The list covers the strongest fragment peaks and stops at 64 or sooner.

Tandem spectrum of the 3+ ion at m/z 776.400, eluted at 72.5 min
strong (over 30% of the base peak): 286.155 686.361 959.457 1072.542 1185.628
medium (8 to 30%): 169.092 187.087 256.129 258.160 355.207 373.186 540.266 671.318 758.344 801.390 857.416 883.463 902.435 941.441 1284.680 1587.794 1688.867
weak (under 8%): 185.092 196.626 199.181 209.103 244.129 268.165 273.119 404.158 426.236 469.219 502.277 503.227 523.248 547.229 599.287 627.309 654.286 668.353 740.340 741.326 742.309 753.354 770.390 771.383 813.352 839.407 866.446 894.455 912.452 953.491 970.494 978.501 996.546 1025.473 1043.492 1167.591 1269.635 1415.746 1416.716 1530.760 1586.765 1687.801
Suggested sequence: VWSPAVTGNMVLIGTDPSFHAK (99%)
PTMs: none; Formula: C106H163N27O30S; Monoisotopic mass: 2326.1780 Da; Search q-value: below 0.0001; From protein: Uncharacterized protein (SMACR_06410, A0A8S8ZJS9); Protein positions: 92-113; Protein's organism: Sordaria macrospora
Peaks accounted for:
ion	m/z
int(SP)	185.092
int(HA)	209.103
int(SPA)	256.129
a2	258.160
int(PAV)	268.165
int(TGN)	273.119
b2	286.155
y3	355.207
b3	373.186
int(TGNM)	404.158
int(PAVTG)	426.236
int(PSFH)	469.219
y4	502.277
y6-H2O	668.353
y6	686.361
precursor-H2O 3+	770.390
y7	801.390
b9-H2O	894.455
y8	902.435
b9	912.452
y9-H2O	941.441
y9	959.457
b10-H2O	1025.473
b10	1043.492
y10	1072.542
y11	1185.628
y12	1284.680
y13	1415.746

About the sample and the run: Source species: Sordaria macrospora. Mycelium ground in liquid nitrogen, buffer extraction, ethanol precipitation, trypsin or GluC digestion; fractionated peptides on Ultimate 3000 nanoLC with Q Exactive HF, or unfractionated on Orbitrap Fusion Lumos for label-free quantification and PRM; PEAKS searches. Sample conditions: strain: R19027 (wild type); genotype: wild type; genome: PRJNA391581; material: mycelium; time: 7 days; medium: BMM liquid medium; method: trypsin digestion, pH 8. Cleaved with trypsin.